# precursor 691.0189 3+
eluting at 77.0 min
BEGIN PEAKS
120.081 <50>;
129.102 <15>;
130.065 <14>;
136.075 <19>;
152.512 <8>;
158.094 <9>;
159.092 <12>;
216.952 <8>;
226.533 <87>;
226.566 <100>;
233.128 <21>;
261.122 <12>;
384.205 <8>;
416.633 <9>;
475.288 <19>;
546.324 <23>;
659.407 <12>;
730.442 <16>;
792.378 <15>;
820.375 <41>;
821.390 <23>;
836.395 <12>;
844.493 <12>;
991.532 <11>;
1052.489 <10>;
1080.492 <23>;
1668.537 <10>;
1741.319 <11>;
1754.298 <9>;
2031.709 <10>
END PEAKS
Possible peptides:
  ARYWNEPYFNAIASIQK (uncertain, 45%)
  ARYWNEPYFNALASLQK (uncertain, 45%)
The sequence fits with Ile and with Leu.
Measured neutral mass: 2070.035 Da
Ions assigned (first sequence): y(4) (475.288), y(5) (546.324), y(6) (659.407), y(7) (730.442), y(8) (844.493), b(6) (820.375), b(8) (1080.492), y(1)-H2O (129.102), a(6) (792.378), a(8) (1052.489), Imm-F (120.081), Imm-Y (136.075), Imm-W (159.092)

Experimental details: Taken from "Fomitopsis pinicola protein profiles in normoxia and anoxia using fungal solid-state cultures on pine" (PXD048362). The biological source of the sample is Fomitopsis pinicola. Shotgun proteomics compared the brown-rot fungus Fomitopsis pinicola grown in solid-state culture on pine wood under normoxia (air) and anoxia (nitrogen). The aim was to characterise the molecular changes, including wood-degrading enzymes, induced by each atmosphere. The sample was digested using trypsin. The instrument in this experiment was Orbitrap Exploris 480.